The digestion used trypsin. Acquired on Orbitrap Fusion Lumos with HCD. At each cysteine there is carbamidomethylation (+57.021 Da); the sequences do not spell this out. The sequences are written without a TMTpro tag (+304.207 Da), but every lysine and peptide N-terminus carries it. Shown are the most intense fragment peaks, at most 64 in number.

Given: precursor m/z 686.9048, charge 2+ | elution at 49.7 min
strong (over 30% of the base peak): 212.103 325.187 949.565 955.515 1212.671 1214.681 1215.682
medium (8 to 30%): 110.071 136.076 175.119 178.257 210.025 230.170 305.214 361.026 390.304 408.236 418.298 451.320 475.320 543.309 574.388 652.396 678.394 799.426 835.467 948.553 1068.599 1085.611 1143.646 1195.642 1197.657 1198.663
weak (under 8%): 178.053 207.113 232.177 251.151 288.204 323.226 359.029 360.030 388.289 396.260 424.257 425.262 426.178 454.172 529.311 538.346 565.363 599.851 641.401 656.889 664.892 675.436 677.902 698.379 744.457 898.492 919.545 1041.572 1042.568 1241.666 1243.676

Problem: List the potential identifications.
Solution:
* LGVTCIHIR (high)

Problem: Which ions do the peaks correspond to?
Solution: immonium H (110.071), y1+ (175.119), y2+ (288.204), tag ion (305.214), a1+ (390.304), y3-NH3+ (408.236), b1+ (418.298), y3+ (425.262), b2+ (475.320), y4+ (538.346), b7++ (543.309), b3+ (574.388), b8++ (599.851), b4+ (675.436), precursor-H2O++ (677.902), precursor-NH3++ (678.394), y5+ (698.379), y6+ (799.426), b5+ (835.467), y7+ (898.492), b6+ (948.553), y8+ (955.515), b7+ (1085.611)

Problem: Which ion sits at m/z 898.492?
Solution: The peak at m/z 898.492 belongs to y7+, i.e. the last 7 residues (VTCIHIR), charge 1+.

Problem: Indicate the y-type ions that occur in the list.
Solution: y1, y2, y3, y4, y5, y6, y7 and y8.